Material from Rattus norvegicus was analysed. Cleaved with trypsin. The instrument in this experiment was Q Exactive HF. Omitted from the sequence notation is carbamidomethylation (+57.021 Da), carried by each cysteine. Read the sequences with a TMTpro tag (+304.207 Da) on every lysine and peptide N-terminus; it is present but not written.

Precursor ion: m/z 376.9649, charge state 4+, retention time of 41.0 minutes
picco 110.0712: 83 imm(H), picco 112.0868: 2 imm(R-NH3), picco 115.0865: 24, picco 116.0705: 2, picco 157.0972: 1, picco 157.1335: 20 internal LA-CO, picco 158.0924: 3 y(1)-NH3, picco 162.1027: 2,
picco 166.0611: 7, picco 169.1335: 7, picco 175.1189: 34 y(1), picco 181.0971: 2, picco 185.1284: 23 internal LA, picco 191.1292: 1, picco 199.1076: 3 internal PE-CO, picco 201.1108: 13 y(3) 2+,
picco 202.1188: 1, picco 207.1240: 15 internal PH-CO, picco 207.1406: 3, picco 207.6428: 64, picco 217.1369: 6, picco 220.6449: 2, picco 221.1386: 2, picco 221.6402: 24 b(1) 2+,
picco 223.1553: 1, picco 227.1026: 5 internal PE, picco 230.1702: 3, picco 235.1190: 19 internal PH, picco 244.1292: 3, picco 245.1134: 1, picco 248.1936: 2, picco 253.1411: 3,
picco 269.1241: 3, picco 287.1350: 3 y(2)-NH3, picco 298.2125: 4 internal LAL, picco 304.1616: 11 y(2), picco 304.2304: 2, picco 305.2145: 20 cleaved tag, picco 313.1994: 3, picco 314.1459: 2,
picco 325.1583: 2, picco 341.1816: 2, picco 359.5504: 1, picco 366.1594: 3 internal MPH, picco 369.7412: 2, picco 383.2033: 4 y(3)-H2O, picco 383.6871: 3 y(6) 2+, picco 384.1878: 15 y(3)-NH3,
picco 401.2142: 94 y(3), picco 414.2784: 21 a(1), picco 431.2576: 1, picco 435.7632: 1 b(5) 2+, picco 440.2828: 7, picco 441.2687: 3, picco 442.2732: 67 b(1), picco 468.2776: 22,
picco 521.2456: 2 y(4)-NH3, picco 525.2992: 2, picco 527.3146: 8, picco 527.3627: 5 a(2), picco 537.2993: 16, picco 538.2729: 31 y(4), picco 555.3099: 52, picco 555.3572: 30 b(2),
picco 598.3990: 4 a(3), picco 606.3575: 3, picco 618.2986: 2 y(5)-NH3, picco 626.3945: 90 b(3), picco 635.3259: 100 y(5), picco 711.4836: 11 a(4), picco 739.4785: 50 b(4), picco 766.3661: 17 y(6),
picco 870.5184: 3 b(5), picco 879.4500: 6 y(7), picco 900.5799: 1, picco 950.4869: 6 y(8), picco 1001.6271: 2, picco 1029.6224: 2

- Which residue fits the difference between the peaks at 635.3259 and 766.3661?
  Observed difference: 131.0402. Matching residue: methionine (M). Residue mass: 131.0405.

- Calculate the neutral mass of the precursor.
  Evaluating 4 × (m/z − 1.00728) gives 1503.830 Da.

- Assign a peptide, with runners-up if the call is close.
  HLALMPHPER
Conf.: confident